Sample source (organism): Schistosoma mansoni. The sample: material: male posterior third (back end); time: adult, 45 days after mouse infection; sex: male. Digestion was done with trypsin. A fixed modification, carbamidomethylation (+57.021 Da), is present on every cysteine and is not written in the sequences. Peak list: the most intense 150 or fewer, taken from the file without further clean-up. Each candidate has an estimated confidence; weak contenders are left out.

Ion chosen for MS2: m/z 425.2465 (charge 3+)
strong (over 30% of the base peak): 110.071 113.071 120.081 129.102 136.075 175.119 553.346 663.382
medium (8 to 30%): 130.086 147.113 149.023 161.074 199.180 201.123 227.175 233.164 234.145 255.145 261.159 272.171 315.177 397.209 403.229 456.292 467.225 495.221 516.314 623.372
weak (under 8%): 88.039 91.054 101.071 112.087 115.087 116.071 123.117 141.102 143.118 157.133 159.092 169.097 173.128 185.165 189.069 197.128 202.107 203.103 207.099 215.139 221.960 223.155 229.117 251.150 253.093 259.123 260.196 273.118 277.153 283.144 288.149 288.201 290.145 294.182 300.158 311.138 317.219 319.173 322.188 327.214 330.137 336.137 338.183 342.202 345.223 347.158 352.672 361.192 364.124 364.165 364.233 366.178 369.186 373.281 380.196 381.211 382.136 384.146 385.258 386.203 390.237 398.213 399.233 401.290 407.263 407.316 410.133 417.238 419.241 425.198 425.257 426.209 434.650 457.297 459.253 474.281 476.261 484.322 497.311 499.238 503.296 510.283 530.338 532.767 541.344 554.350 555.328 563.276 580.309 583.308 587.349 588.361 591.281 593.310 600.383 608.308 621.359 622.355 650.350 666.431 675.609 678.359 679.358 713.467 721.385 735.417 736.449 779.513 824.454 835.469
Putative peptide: LEDHILPALPR (confidence 99%)
Modified residues: none
Intensity explained: 26%
Bond coverage: 7 of 10
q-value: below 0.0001
Taxon: Schistosoma mansoni
Observed mass: 1272.718 Da
Residues whose order the peaks leave open: L1-H4
Fragment ions:
mz,ion
88.039,imm D
110.071,imm H
112.087,imm R-17
175.119,y1
215.139,a2
255.145,y2-17
272.171,y2
361.192,b6^2+
364.124,internal EDH-18
364.233,internal HIL
366.178,internal DHI
382.136,internal EDH
385.258,y3
419.241,precursor-18^3+
456.292,y4
457.297,y4 M+1
467.225,a4
495.221,b4
553.346,y5
554.350,y5 M+1
580.309,a5
608.308,b5
666.431,y6
721.385,b6
779.513,y7
Probable second peptide in the scan: GMFLIDR, charge 2, m/z 426.23; its peaks: b2 189.069, y2 290.145, b3 336.137, y3 403.229, y4 516.314, y5 663.382